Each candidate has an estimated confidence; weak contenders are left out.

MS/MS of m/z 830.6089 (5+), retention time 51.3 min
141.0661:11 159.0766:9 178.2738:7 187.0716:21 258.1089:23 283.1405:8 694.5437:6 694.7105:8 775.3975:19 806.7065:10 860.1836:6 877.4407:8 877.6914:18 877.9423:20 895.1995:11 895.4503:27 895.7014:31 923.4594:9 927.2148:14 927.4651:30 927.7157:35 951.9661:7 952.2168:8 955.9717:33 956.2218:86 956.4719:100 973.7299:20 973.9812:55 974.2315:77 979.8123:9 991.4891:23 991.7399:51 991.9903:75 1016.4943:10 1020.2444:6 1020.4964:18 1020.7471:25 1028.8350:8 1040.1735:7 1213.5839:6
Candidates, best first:
1. ADAADQAALAARQEC(+57.02)DIARAVARELSPDFYQPGPDYVK: 0.60
2. other: 0.40
Observed mass: 4148.008 Da
Fragment assignments:
159.0766,a2
187.0716,b2
258.1089,b3
775.3975,y7
955.9717,y16^2+
991.4891,y17^2+
1213.5839,y10

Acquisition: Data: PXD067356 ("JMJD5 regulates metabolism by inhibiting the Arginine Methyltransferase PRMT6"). Organisms in this study: Homo sapiens and Mus musculus. Sample details: genotype: JMJD5 wild type. Proteolysis: trypsin. Tandem mass spectra were obtained on Orbitrap Fusion Lumos by means of HCD fragmentation.